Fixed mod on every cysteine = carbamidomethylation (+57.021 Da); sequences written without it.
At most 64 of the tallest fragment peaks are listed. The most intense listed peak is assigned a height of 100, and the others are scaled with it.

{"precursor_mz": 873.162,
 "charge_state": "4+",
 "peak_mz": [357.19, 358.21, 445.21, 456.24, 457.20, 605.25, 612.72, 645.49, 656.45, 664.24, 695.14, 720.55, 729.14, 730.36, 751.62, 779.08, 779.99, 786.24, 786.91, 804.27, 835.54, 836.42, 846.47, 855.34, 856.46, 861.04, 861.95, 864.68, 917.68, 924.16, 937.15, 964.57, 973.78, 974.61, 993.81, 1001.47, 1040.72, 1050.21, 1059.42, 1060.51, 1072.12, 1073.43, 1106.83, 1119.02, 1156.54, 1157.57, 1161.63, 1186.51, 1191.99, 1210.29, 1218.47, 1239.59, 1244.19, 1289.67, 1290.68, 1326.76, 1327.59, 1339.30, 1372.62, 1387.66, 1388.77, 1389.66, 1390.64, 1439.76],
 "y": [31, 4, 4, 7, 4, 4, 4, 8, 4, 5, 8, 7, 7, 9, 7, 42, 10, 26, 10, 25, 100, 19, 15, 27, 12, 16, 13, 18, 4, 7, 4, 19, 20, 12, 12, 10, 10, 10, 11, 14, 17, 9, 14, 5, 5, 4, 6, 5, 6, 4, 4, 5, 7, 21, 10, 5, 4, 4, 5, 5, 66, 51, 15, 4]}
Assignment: DFTAQTGDPTGT[Formyl]GAGGDSIYKFLYGEQARFYK - 0.15; alternatively DFTAQTGDPT[Formyl]GTGAGGDSIYKFLYGEQARFYK - 0.10; alternatively DFT[Formyl]AQTGDPTGTGAGGDSIYKFLYGEQARFYK - 0.05
The doubt is over which residue is modified.
Peak annotations under the best match: {"y19++": 1106.83, "b11-H2O": 1073.43, "y9": 1161.63, "b6": 664.24, "b15-H2O": 1387.66}

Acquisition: Derived from Arabidopsis thaliana. Enzymatic digestion was performed using trypsin. Run on LTQ Orbitrap Velos. Low-resolution MS/MS; allow 0.5 m/z on fragment masses.